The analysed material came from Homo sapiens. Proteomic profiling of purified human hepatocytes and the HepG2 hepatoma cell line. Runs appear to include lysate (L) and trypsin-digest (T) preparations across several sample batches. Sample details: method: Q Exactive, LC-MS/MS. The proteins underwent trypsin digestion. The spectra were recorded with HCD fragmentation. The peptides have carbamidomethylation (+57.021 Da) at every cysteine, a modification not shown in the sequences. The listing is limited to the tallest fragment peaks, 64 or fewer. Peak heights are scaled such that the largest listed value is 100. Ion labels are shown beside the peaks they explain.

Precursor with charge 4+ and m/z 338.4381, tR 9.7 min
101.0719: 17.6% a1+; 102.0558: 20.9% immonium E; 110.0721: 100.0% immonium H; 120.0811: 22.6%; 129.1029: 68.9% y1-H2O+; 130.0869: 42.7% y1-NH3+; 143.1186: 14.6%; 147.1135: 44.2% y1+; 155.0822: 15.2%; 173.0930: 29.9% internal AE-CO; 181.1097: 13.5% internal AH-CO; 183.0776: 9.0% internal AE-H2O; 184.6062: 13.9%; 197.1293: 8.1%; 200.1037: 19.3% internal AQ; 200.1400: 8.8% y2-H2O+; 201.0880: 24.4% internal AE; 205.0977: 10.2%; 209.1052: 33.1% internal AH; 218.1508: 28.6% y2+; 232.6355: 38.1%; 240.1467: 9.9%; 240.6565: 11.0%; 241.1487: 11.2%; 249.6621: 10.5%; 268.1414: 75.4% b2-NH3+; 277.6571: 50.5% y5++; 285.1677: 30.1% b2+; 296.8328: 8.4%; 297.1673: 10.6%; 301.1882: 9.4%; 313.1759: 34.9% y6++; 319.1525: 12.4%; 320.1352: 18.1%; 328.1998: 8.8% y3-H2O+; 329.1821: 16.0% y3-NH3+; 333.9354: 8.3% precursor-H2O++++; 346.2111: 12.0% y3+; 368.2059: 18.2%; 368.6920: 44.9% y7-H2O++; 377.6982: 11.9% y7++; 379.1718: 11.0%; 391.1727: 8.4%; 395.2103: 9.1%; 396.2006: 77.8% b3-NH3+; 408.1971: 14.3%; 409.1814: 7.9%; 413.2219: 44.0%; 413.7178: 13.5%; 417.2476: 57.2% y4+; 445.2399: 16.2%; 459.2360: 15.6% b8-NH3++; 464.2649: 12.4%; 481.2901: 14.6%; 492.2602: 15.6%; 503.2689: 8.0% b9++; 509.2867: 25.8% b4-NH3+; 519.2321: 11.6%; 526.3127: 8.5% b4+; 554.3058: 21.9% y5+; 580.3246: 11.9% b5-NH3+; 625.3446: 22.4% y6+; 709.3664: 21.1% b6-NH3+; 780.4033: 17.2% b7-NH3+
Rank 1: QRQLAEAHAQAK (prob. 99%)
Mods: none
Formula: C56H95N21O18
Bonds covered: 9 of 11
Protein: Plectin (PLEC, Q15149)
Position in protein: 1509-1520
Measured neutral mass: 1349.723 Da
Stretches of unproven order: Q1-R2, Q3-L4